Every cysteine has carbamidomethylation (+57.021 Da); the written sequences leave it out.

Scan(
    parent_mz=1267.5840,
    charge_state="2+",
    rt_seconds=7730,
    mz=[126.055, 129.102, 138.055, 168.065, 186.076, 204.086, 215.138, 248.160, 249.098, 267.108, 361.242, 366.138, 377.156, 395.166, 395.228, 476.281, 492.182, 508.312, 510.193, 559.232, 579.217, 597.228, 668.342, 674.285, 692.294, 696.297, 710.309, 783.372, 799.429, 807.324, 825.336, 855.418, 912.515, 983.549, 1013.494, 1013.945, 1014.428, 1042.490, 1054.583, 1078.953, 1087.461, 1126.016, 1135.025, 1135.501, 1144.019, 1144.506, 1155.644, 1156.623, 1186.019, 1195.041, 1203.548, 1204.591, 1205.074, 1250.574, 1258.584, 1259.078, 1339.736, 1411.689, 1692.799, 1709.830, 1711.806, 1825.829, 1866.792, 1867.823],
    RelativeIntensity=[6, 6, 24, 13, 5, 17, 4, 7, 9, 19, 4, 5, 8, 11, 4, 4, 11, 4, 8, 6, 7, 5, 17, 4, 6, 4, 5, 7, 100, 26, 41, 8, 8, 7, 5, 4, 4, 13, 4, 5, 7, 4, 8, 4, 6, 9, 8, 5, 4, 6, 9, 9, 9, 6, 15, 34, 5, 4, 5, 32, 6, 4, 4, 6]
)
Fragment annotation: y_2 +TK at 248.160, y_3 +L at 361.242, y_4 +F at 508.312, y_5 +C at 668.342, y_6 +D at 783.372, y_11 at 1411.689, y_14 +PNS at 1709.830, y_14(2+) at 855.418, b_2 +EH at 267.108, b_3 +Q at 395.166, b_4 +D at 510.193, b_5 +S at 597.228, b_6 +L at 710.309, b_7 +D at 825.336, b_18(2+) at 1087.461, y_1-H2O at 129.102, y_14-NH3 at 1692.799, y_19-NH3(2+) at 1126.016, b_2-H2O at 249.098, b_3-H2O at 377.156, b_4-H2O at 492.182, b_5-H2O at 579.217, b_6-H2O at 692.294, b_7-H2O at 807.324, b_18-NH3(2+) at 1078.953, b_19-NH3(2+) at 1135.501, b_20-NH3(2+) at 1186.019, prec-H2O(2+) at 1258.584, prec-NH3(2+) at 1259.078, internal-LT at 215.138
Rank 1: EHQDSLDPNSPRDFIDCFLTK 0.99
Mods: only the fixed ones
Monoisotopic mass: 2533.1544 Da
Error: -0.4 ppm
Cleavages seen: 12 of 20
Protein: Cytochrome P450 2F2 (Cyp2f2, P33267)
Protein's organism: Mus musculus
Observed mass: 2533.153 Da
Further peaks fit a co-eluting peptide: VNCSDNEFTQALTAAIPPESLTR (2+), giving y_4 at 476.281, y_7 at 799.429, y_8 at 912.515, y_9 at 983.549, y_10 at 1054.583

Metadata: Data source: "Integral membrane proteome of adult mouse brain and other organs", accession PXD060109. organism=Mus musculus. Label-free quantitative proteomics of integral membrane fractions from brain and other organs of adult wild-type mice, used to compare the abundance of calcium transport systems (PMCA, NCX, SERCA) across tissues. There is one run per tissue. Proteins were subjected to digestion with trypsin.